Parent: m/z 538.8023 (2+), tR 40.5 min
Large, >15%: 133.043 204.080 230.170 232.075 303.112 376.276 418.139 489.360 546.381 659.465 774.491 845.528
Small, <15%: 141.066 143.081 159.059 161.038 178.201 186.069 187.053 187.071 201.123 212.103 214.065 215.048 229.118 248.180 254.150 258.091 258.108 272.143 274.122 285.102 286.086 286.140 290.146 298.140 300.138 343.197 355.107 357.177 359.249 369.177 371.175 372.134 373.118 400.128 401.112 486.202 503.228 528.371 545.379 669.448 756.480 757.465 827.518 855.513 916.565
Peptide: C(cam)GEALGLK(tmt) - firm, 99%
Modifications: carbamidomethylation on C1 and a TMT 6/10/11-plex tag on K8
Elemental formula: C43[13C]4H82N11[15N]O14S
Error: +0.2 ppm
Bond coverage: 5 of 7
Protein: General transcription factor II-I (Gtf2i, Q9ESZ8)
Protein positions: 745-752
Observed mass: 1075.590 Da
Residues whose order the peaks leave open: G2-A4
What each peak is: 376.28 is y1, 489.36 is y2, 546.38 is y3, 659.47 is y4, 916.57 is y7, 418.14 is b4, 359.25 is y1-NH3, 528.37 is y3-H2O, 400.13 is b4-H2O, 133.04 is a1, 187.07 is internal-GE, 258.11 is internal-GEA, 230.17 is tag ion

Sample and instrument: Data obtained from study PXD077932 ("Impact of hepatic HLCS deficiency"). Sample organism: Mus musculus. Conditions of this sample: run type: fraction series; material: liver; genotype: Hlcs floxed; time: 24 h fasted; tmt mix: eGFP-injected control and iCre-injected Hlcs liver knockout; fraction: 18. Enzyme used for proteolysis: trypsin. Fragmentation: HCD; instrument: Orbitrap Fusion Lumos.